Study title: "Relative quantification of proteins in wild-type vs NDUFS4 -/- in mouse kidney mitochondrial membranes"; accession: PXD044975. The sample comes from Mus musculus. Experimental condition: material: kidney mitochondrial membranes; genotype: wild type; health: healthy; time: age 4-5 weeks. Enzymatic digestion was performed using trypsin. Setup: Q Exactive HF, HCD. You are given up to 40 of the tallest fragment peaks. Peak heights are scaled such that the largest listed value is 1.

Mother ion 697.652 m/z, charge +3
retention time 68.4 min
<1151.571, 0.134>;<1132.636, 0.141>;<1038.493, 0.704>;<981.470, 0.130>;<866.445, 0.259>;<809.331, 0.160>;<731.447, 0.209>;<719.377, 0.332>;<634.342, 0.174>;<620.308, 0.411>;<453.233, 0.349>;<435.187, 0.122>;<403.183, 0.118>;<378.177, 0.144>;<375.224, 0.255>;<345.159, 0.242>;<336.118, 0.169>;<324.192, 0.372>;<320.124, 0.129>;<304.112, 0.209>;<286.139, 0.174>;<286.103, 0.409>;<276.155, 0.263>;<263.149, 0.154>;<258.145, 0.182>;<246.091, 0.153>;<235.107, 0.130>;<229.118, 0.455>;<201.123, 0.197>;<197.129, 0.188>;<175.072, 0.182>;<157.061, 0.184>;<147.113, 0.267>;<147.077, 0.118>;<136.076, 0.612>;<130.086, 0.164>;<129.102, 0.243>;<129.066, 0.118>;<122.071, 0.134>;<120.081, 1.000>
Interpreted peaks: 147.11 y1 +K | 276.16 y2 +E | 375.22 y3 +V | 620.31 y5 +NM | 719.38 y6 +V | 866.45 y7 +F | 981.47 y8 +D | 1038.49 y9 +G | 1151.57 y10 +L | 175.07 b2 +SS | 304.11 b3 +E | 403.18 b4 +V | 809.33 b8 | 129.10 y1-H2O | 130.09 y1-NH3 | 258.15 y2-H2O | 157.06 b2-H2O | 286.10 b3-H2O | 147.08 a2 | 201.12 internal EV-CO | 229.12 internal EV | 246.09 internal NM | 286.14 internal EVG | 320.12 internal GDF | 336.12 internal GYD | 345.16 internal VNM | 435.19 internal VGYD | 120.08 imm. F | 136.08 imm. Y
Putative peptide: SSEVGYDAMLGDFVNMVEK, confident, 99%
Modifications: none
Formula: C90H139N21O32S2
Theoretical neutral mass: 2089.9336 Da
Matched intensity: 79%
Protein: 60 kDa heat shock protein, mitochondrial (Hspd1, P63038)
Protein positions: 498-516
Organism: Mus musculus
Precursor neutral mass: 2089.934 Da
Specificity: one end was not made by the enzyme
Stretches of unproven order: G5-A8, N15-M16